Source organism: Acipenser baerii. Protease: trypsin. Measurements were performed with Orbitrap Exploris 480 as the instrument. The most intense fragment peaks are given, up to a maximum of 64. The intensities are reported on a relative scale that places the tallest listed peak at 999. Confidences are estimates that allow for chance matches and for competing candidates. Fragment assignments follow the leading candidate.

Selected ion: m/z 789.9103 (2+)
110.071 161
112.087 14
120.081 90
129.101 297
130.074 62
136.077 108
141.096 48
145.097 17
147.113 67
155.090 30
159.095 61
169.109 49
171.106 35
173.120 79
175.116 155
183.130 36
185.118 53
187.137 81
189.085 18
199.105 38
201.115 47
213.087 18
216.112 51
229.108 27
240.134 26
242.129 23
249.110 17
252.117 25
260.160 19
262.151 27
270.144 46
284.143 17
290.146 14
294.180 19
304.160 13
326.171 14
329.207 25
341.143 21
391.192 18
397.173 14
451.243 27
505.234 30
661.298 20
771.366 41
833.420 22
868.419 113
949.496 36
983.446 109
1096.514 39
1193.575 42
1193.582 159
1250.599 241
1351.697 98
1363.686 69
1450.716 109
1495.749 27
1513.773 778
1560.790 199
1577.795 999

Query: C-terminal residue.
It is arginine (R).

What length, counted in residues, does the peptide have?
It contains 14 residues.

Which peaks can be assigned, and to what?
{"y1": 175.12, "y2": 290.15, "y3": 391.19, "y4": 505.23, "y7": 868.42, "y8": 983.45, "y9": 1096.51, "y10": 1193.58, "y11": 1250.60, "y12": 1363.69, "y13": 1450.72, "b2-NH3": 199.11, "internal-PLD": 326.17, "immonium R-NH3": 112.09, "immonium Y": 136.08}

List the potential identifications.
KSLGPLDSYINTDR (prob. 0.99)

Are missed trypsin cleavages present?
Yes: after K1 (1 in all).

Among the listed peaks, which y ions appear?
y1, y2, y3, y4, y7, y8, y9, y10, y11, y12 and y13.

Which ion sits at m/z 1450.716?
m/z 1450.716: y13, the last 13 residues (SLGPLDSYINTDR), charge 1+.

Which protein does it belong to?
Uncharacterized protein (EOD39_20582, A0A444UV08, Acipenser ruthenus), residues 10 to 23.